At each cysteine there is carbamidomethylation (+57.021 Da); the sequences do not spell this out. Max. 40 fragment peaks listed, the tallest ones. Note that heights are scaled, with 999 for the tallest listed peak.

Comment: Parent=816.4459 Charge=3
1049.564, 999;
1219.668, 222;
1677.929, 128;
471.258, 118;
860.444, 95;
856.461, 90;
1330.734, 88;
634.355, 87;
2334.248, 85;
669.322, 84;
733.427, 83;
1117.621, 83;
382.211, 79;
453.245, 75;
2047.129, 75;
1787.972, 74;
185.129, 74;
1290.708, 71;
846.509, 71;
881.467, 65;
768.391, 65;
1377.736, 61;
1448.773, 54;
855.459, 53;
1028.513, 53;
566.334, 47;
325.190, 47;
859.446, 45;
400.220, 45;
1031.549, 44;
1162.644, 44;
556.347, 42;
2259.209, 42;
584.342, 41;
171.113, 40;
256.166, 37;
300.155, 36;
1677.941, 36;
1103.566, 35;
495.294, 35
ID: IGT[Formyl]TGAIQPHINVGDVLVTTASVR (very low); or [Formyl]-IGTTGAIQPHINVGDVLVTTASVR (very low)
These differ only in where the modification sits.
Peak assignments (top candidate):
171.113	b2
300.155	b3
634.355	y6
733.427	y7
846.509	y8
1117.621	b11
1330.734	b13
1677.929	y16
1787.972	y17-H2O
2047.129	y20
2259.209	y22-H2O
2334.248	y23

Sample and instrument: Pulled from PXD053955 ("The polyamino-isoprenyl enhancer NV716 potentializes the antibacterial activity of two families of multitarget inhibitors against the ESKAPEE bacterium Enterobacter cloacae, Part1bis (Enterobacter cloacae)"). In terms of species, the sample is from Enterobacter cloacae. Conditions of this sample: strain: ATCC 23355; material: cell lysate; extract: streptavidin enrichment of click-labelled proteins. Enzyme: trypsin. Mass spectrometer: Q Exactive Plus. Fragment peaks have been charge-reduced to 1+ wherever their charge could be determined.